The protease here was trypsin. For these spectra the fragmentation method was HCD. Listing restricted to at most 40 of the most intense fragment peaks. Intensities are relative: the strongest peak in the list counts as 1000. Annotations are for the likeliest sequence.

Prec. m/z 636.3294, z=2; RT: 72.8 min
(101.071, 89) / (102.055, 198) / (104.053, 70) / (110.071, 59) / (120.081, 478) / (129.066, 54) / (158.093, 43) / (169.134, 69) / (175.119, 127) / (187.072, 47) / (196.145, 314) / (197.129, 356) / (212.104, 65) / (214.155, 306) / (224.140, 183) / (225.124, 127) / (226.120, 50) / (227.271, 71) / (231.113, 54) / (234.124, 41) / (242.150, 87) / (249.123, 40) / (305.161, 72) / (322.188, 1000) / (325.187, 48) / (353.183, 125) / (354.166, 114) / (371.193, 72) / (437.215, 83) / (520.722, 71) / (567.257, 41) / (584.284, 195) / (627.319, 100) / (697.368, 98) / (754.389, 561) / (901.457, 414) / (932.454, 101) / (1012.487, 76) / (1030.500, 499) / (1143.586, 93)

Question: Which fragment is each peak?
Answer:
y1 175.119
y2 322.188
y3 437.215
y4 584.284
y5 697.368
y6 754.389
y7 901.457
y8 1030.500
y9 1143.586
b2 242.150
b3 371.193
y1-NH3 158.093
y2-NH3 305.161
y4-NH3 567.257
y8-H2O 1012.487
b2-H2O 224.140
b2-NH3 225.124
b3-H2O 353.183
b3-NH3 354.166
b8-H2O 932.454
a1 101.071
a2 214.155
precursor-H2O++ 627.319
immonium E 102.055
immonium F 120.081

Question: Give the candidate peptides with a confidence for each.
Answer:
- QLEFGLFDFR 0.90

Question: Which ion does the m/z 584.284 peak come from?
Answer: The ion at m/z 584.284 is y4, corresponding to the last 4 residues (FDFR), charge 1+.